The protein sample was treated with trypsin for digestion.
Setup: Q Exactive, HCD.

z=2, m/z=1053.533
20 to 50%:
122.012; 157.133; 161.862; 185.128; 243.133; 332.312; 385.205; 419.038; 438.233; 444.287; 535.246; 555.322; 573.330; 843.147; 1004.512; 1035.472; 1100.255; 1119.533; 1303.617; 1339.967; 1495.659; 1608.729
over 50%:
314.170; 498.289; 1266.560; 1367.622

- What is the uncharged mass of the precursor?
  The expression (m/z − 1.00728) × 2 evaluates to 2105.051 Da.

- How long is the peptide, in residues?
  Length: 19 residues.

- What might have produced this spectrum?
  1. ALLEAIQTM[Oxidation]DGC[Carbamidomethyl]TLEGLVR (confidence 99%)

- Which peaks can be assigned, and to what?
  y4: 444.29
y5: 573.33
y9: 1004.51
y10: 1119.53
y11: 1266.56
y12: 1367.62
y13: 1495.66
y14: 1608.73
b2: 185.13
b5: 498.29
y5-H2O: 555.32
y12-CH4SO: 1303.62
a2: 157.13
internal LE: 243.13
internal LEA: 314.17

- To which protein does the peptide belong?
  Dynein heavy chain, cytoplasmic (dhcA, P34036, Dictyostelium discoideum), residues 2885 to 2903.